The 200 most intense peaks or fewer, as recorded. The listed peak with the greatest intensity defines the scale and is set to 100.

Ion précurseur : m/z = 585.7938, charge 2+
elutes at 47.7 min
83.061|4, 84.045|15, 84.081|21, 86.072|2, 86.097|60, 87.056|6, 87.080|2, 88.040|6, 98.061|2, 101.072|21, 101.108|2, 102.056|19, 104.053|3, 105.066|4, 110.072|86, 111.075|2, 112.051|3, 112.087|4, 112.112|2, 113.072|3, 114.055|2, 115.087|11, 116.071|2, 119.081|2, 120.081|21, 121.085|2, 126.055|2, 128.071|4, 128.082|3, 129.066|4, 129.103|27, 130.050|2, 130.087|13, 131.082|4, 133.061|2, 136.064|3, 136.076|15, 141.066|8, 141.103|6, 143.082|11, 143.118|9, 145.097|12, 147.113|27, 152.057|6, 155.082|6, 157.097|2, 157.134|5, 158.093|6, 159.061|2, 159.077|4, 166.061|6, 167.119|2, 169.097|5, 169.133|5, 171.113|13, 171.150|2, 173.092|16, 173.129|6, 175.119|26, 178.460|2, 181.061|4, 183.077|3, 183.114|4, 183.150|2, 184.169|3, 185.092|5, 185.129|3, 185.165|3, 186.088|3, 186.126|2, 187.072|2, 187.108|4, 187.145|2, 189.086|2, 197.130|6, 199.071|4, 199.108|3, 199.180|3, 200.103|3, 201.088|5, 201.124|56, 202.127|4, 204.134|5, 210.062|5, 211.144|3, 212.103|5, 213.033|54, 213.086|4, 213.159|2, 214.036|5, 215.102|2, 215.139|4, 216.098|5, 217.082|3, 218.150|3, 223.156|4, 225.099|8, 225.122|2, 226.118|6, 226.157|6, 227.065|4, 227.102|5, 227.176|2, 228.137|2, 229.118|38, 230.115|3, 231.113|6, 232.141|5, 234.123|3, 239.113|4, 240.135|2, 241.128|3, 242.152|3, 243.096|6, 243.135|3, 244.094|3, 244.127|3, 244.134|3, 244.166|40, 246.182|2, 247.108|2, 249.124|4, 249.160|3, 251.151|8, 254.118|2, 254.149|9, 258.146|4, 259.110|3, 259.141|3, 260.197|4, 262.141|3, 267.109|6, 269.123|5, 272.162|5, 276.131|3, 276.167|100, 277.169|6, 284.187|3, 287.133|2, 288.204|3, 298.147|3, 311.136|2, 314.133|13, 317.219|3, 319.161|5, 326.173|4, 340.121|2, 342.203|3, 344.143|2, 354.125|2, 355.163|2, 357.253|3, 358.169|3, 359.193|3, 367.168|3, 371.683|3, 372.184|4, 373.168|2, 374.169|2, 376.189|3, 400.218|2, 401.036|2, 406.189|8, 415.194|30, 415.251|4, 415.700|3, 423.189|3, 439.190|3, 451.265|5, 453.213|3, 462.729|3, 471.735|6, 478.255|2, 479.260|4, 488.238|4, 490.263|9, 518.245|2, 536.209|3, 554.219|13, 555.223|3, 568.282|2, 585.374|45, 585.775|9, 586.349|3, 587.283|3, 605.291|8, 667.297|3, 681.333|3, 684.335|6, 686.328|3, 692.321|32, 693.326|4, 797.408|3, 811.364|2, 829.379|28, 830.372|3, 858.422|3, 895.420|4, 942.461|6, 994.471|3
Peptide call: DIIHSDVDTR
ID confidence: 0.99
Monoisotopic mass: 1169.5677 Da; Explained intensity: 39%; Cleavages seen: 7 of 9; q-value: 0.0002; Species: Caenorhabditis elegans; Order taken from the database: D1-I2, V7-D8
Identified fragments: 86.097 (imm(L/I)) | 88.040 (a1) | 110.072 (imm(H)) | 111.075 (imm(H) iso1) | 112.087 (imm(R-NH3)) | 158.093 (y1-NH3) | 175.119 (y1) | 187.108 (int(DV-CO)) | 189.086 (int(DT-CO)) | 199.071 (int(DT-H2O)) | 199.180 (int(II-CO)) | 201.124 (a2) | 202.127 (a2 iso1) | 215.102 (int(DV)) | 217.082 (int(DT)) | 223.156 (int(IH-CO)) | 225.099 (int(HS)) | 227.176 (int(II)) | 229.118 (b2) | 251.151 (int(IH)) | 259.141 (y2-NH3) | 276.167 (y2) | 277.169 (y2 iso1) | 342.203 (b3) | 406.189 (y7-H2O++) | 415.194 (y7++) | 451.265 (a4) | 462.729 (y8-H2O++) | 471.735 (y8++) | 479.260 (b4) | 490.263 (y4) | 605.291 (y5) | 692.321 (y6) | 693.326 (y6 iso1) | 811.364 (y7-H2O) | 829.379 (y7) | 895.420 (b8) | 942.461 (y8)

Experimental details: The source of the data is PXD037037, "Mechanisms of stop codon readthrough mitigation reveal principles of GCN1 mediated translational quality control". The study's record names Caenorhabditis elegans and Homo sapiens. Digestion protease: trypsin. Spectra were recorded on Q Exactive HF using HCD fragmentation.